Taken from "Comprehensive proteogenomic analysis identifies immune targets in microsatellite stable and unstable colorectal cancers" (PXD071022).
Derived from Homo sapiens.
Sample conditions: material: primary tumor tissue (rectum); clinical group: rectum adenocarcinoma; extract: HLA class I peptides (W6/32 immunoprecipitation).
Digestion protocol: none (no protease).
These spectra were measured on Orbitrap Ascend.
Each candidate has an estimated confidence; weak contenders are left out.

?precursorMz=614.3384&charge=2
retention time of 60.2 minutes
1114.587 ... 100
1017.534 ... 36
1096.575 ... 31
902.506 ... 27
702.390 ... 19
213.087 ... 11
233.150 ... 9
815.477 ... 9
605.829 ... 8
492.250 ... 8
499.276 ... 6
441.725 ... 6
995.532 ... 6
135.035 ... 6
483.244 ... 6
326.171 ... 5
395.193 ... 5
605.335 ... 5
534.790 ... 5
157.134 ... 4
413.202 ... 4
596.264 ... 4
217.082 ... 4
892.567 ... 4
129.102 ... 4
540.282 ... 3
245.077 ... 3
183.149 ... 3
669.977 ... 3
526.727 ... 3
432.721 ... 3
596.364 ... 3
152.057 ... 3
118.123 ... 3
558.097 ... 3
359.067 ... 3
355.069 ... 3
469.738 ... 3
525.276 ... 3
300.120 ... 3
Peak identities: y2 233.150, y6 702.390, y7 815.477, y8 902.506, y9 1017.534, y10 1114.587, b3 326.171, b4 413.202, b9 995.532, b10 1096.575, b4-18 395.193, b10-17^2 540.282, a2 183.149, precursor-18^2 605.335, precursor-17^2 605.829, int. PD 213.087, int. PDS 300.120
Sequence: LPDSLGRQQTL, probability 99%
PTMs: none
Elemental formula: C52H90N16O18
Theoretical neutral mass: 1226.6619 Da
Precursor error: +0.3 ppm
Bond coverage: 7 of 10
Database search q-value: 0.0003
Taxon: Homo sapiens
Precursor neutral mass: 1226.662 Da